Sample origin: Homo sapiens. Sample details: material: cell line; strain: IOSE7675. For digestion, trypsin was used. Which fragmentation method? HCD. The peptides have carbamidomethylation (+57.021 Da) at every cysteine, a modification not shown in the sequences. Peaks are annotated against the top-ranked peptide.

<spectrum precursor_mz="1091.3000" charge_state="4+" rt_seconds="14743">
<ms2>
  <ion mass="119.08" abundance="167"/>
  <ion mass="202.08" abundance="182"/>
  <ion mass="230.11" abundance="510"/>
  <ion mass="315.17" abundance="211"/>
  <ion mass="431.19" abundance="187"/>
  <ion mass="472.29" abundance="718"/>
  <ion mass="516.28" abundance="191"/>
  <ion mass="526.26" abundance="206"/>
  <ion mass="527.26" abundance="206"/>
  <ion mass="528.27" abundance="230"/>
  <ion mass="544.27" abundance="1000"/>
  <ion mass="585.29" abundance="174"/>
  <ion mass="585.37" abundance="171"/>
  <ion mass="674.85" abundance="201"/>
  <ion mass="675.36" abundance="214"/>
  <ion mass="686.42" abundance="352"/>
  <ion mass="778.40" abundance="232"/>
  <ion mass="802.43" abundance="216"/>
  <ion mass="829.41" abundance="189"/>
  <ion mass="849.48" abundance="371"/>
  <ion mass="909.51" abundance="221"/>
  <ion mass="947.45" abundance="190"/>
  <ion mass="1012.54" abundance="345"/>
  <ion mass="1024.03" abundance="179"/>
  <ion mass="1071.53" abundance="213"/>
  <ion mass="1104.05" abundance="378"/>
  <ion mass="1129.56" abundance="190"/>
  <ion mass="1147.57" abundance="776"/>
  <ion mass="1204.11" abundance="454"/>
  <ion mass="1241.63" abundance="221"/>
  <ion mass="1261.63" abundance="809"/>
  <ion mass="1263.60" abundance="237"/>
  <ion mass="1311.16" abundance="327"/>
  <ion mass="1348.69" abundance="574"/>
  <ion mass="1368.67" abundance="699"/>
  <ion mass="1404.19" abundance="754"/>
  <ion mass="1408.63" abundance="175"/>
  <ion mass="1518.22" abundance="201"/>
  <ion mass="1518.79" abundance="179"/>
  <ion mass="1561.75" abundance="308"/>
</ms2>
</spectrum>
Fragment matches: 202.08 [int(SN)]; 230.11 [b2]; 315.17 [int(SNL)]; 431.19 [b4]; 472.29 [y4]; 516.28 [a5]; 526.26 [b5-H2O]; 528.27 [int(PTSLE)]; 544.27 [b5]; 585.29 [int(PTSLEG)]; 585.37 [y5]; 674.85 [y11++]; 686.42 [y6]; 802.43 [y13++]; 829.41 [b8]; 849.48 [y7]; 909.51 [y15++]; 1024.03 [y17++]; 1071.53 [b10]; 1104.05 [y18++]; 1147.57 [y19++]; 1204.11 [y20++]; 1241.63 [b12]; 1261.63 [y21++]; 1311.16 [y22++]; 1348.69 [y11]; 1368.67 [y23++]; 1404.19 [y24++]
Proposed peptide: TQSNLPTSLEGLSNLADVDLSCNDLTRVPECLYTLPSLR
Est. probability: 99%
Calculated mass: 4361.1519 Da
Mass error: +4.3 ppm
Share of listed intensity explained: 80%
Bonds covered: 21 of 38
Protein match: Protein flightless-1 homolog (FLII, Q13045)
Residues: 211-249
Species: Homo sapiens